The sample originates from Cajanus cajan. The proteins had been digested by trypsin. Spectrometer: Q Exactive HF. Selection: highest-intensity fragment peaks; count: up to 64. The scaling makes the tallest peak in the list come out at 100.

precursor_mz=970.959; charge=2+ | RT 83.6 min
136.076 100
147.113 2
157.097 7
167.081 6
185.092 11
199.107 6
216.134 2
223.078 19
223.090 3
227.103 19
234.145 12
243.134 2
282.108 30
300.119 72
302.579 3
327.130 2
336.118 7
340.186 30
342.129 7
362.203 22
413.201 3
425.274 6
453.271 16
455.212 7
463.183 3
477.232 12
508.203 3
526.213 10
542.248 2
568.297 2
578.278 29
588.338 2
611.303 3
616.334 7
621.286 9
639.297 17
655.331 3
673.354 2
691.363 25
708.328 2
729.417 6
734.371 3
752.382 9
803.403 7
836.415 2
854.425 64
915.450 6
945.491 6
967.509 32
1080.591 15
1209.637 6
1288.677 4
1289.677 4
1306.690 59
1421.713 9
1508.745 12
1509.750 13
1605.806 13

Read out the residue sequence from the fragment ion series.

The precursor, m/z 970.959 with charge state 2+, has neutral mass 1939.903 Da.

The y series goes from the C-terminus, and its starting value is water plus a proton (19.018):
y1 147.113: +128.095 = K
y2 234.145: +87.032 = S
y ion 362.203: +128.058 = tentatively Q, or A + G, order unknown
y ion 477.232: +115.029 = D
y ion 578.278: +101.046 = T
y ion 691.363: +113.085 = L/I
y ion 854.425: +163.062 = Y
y ion 967.509: +113.084 = L/I
y ion 1080.591: +113.082 = L/I
y ion 1209.637: +129.046 = E
y ion 1306.690: +97.053 = P
y ion 1421.713: +115.023 = D
y ion 1508.745: +87.032 = S
y ion 1605.806: +97.061 = P
Remaining mass between the last y ion and MH+: 335.10 = an unread stretch

Putting the steps together: (335.10 Da)PSDPELLYLTD(128.058 Da)SK. This is not a full sequence. L is written for L/I.

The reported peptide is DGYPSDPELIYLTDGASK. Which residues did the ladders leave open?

DGY weighs 335.112, for the gap of 335.10.
GA weighs 128.059, for the gap of 128.058.
Its calculated mass is 1939.905 Da, and the precursor gives 1939.903.

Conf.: 0.99
Peak labels:
136.076	immonium Y
147.113	y1
157.097	internal PS-28
167.081	internal PS-18
185.092	internal PS
199.107	internal PE-28
216.134	y2-18
227.103	internal PE
234.145	y2
243.134	internal EL
282.108	internal PSD-18
300.119	internal PSD
336.118	b3
340.186	internal PEL
342.129	internal DPE
362.203	y4
453.271	internal PELI
455.212	internal DPEL
463.183	internal YPSD
477.232	y5
526.213	internal PSDPE
578.278	y6
616.334	internal PELIY
639.297	internal PSDPEL
673.354	y7-18
691.363	y7
729.417	internal PELIYL
803.403	y15(2+)
836.415	y8-18
854.425	y8
967.509	y9
1080.591	y10
1209.637	y11
1288.677	y12-18
1289.677	y12-18 13C
1306.690	y12
1421.713	y13
1508.745	y14
1509.750	y14 13C
1605.806	y15